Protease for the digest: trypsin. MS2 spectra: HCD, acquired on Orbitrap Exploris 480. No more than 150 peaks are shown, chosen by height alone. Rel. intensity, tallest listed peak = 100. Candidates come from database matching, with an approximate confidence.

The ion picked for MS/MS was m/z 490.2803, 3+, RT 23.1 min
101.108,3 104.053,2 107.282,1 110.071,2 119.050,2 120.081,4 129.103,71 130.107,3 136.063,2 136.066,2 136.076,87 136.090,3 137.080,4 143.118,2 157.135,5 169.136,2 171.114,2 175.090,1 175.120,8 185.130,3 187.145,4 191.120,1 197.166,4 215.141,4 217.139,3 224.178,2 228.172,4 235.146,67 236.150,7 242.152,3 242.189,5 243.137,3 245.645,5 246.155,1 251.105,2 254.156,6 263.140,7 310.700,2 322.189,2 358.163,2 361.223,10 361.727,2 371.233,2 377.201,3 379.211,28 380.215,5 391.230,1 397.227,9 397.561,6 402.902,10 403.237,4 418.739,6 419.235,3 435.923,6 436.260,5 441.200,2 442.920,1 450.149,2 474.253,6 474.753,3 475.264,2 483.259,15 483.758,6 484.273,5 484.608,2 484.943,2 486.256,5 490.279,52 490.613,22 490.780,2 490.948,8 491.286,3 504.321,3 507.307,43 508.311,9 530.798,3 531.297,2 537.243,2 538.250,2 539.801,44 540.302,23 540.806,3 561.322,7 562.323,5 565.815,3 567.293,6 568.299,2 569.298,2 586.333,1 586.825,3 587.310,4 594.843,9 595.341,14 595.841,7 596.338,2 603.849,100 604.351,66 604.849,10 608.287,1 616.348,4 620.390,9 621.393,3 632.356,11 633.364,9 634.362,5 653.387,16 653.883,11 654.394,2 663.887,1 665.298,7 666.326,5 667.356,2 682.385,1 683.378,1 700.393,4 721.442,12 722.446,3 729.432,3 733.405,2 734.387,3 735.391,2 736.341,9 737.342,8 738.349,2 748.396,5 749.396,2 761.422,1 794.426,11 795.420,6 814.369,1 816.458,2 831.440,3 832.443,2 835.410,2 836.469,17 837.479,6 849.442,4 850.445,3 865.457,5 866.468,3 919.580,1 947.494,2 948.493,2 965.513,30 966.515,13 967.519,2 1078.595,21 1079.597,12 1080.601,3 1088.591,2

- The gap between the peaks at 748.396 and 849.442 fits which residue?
  The two peaks differ by 101.046; this matches threonine (T), residue mass 101.048.

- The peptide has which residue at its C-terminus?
  R (arginine).

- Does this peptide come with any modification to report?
  The answer is no.

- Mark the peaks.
  175.120 (y1 +R); 322.189 (y2 +F); 379.211 (y3 +G); 507.307 (y4 +K); 254.156 (y4++); 620.390 (y5 +I); 310.700 (y5++); 721.442 (y6 +T); 361.223 (y6++); 836.469 (y7 +D); 418.739 (y7++); 965.513 (y8 +E); 483.259 (y8++); 1078.595 (y9 +L); 539.801 (y9++); 603.849 (y10++ +K); 402.902 (y10+++); 653.387 (y11++ +V); 435.923 (y11+++); 263.140 (b2 +YV); 504.321 (b4 +KL); 748.396 (b6 +ED); 849.442 (b7 +T); 245.645 (y4-NH3++); 947.494 (y8-H2O); 474.253 (y8-H2O++); 530.798 (y9-H2O++); 594.843 (y10-H2O++); 595.341 (y10-NH3++); 831.440 (b7-H2O); 565.815 (b10-NH3++); 235.146 (a2); 484.273 (precursor-H2O+++); 490.279 (precursor+++); 187.145 (internal TI-CO); 215.141 (internal TI); 228.172 (internal VK); 242.189 (internal KL); 243.137 (internal LE); 358.163 (internal LED); 371.233 (internal KLE); 486.256 (internal KLED); 101.108 (imm K); 120.081 (imm F); 136.076 (imm Y); 137.080 (imm Y 13C); 236.150 (a2 13C); 361.727 (y6++ 13C); 380.215 (y3 13C); 403.237 (y10+++ 13C); 436.260 (y11+++ 13C); 474.753 (y8-H2O++ 13C); 483.758 (y8++ 13C); 484.608 (precursor-H2O+++ 13C); 484.943 (precursor-H2O+++ 13C2); 490.613 (precursor+++ 13C); 490.948 (precursor+++ 13C2); 491.286 (precursor+++ 13C3); 508.311 (y4 13C); 531.297 (y9-H2O++ 13C); 540.302 (y9++ 13C); 540.806 (y9++ 13C2); 595.841 (y10-NH3++ 13C); 596.338 (y10-NH3++ 13C2); 604.351 (y10++ 13C); 604.849 (y10++ 13C2); 621.393 (y5 13C); 653.883 (y11++ 13C); 722.446 (y6 13C); 749.396 (b6 13C); 832.443 (b7-H2O 13C); 837.479 (y7 13C); 850.445 (b7 13C); 948.493 (y8-H2O 13C); 966.515 (y8 13C); 967.519 (y8 13C2); 1079.597 (y9 13C); 1080.601 (y9 13C2)

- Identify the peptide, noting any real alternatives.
  YVKLEDTIKGFR (confidence 0.99)
Likely co-fragmented peptide: HAQEAAGAVAAIMAR [z=3] - 246.155 (y2); 377.201 (y3); 537.243 (b5); 561.322 (y5); 632.356 (y6); 736.341 (b8); 835.410 (b9)